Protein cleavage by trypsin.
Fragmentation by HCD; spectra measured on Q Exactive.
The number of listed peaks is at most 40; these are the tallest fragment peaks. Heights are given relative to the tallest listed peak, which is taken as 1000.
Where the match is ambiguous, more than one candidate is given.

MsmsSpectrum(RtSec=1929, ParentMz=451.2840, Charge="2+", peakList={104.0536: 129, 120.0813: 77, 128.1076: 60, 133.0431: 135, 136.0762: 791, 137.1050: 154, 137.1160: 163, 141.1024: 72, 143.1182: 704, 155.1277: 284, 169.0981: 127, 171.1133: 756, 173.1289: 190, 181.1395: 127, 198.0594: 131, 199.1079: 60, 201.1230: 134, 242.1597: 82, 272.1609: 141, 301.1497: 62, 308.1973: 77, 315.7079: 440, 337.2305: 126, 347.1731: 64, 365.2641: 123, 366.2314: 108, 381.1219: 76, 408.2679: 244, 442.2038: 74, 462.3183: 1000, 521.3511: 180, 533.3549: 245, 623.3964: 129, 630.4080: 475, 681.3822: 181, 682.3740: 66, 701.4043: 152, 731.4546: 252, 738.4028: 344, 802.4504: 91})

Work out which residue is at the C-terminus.
Lysine [K].

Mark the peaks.
155.1277: y1 +K(+8), 365.2641: y3 +PI, 462.3183: y4 +P, 533.3549: y5 +A, 630.4080: y6 +P, 315.7079: y6 2+, 731.4546: y7 +T, 366.2314: y7 2+, 171.1133: b2 +AV, 272.1609: b3 +T, 137.1160: y1-H2O, 143.1182: a2, 141.1024: internal-PA-CO, 169.0981: internal-PA, 173.1289: internal-VT-CO, 199.1079: internal-TP, 201.1230: internal-VT, 308.1973: internal-PPI

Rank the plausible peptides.
AVTPAPPIK(+8)
Confidence: 99%

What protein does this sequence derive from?
NADH dehydrogenase [ubiquinone] 1 alpha subcomplex subunit 7 (NDUFA7, O95182), residues 94 to 102.